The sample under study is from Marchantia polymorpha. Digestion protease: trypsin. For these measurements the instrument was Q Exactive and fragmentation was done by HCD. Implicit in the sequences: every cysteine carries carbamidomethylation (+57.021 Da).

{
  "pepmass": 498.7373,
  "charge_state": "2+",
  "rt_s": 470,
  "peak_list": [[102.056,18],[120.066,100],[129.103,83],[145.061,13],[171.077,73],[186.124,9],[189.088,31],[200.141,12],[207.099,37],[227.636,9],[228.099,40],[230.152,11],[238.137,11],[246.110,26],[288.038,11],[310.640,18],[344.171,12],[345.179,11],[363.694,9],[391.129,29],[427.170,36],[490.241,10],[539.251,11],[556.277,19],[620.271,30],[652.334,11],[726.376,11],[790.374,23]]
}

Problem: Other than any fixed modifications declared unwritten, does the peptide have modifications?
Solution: Yes, list oxidation on M5.

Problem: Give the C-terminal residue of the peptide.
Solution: T = threonine.

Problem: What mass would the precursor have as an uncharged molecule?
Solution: By the relation M = (m/z − 1.00728) × 2, M is 995.460 Da.

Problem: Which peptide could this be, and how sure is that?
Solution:
1. TKDQM[+15.9949]LGST 0.99

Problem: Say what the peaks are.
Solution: y1 at 120.066 | y2 at 207.099 | b2 at 230.152 | b3 at 345.179 | b5 at 620.271 | b5(2+) at 310.640 | b7 at 790.374 | y1-18 at 102.056 | y2-18 at 189.088 | y3-18 at 246.110 | b5-64 at 556.277 | GS internal at 145.061 | DQM[+15.9949] internal at 391.129

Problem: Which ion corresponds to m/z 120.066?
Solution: m/z 120.066 = y1; the last residue (T), charge 1+.